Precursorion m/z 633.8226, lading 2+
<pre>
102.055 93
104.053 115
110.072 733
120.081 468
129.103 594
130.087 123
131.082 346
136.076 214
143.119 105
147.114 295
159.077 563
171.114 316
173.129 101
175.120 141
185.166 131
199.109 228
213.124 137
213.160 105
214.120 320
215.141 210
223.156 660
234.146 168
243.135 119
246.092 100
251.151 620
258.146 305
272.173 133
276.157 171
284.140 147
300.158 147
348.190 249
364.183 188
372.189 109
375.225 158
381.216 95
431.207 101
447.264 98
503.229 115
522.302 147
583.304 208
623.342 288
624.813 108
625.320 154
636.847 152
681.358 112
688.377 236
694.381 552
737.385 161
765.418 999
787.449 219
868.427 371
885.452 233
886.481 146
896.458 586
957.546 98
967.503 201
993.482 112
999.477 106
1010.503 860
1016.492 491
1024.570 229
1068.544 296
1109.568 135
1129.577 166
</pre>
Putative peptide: HLMGFSFVNSK (0.99)
PTMs: none
Molecular formula: C58H87N15O15S
Calculated monoisotopic mass: 1265.6227 Da
Precursor mass error: +6.3 ppm
Intensity explained: 36%
Backbone bonds with an ion: 7 of 10
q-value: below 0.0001
Protein match: Phytoene dehydrogenase-like protein (MMP0146, Q6M0X2)
Position in protein: 368-378
Species: Methanococcus maripaludis
Precursor neutral mass: 1265.631 Da
Stretches of unproven order: G4-F5, S6-V8
Fragment ions: 110.072 immonium H, 223.156 a2, 251.151 b2, 129.103 y1-H2O, 1016.492 y9, 120.081 immonium F, 868.427 y8-NH3, 147.114 y1, 348.190 y3, 885.452 y8, 364.183 b3-H2O, 234.146 y2, 1129.577 y10, 625.320 parent-H2O++ M+1, 130.087 y1-NH3, 104.053 immonium M, 681.358 y6, 624.813 parent-H2O++

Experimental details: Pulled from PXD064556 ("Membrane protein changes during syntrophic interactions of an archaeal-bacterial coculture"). Organisms in this study: Nitratidesulfovibrio vulgaris str. Hildenborough and Methanococcus maripaludis S2. Recorded for this sample: material: whole cells; medium: CCMA medium, anaerobic, 37 °C; time: stationary phase. The enzyme used for digestion was trypsin. Setup: Orbitrap Exploris 480, HCD.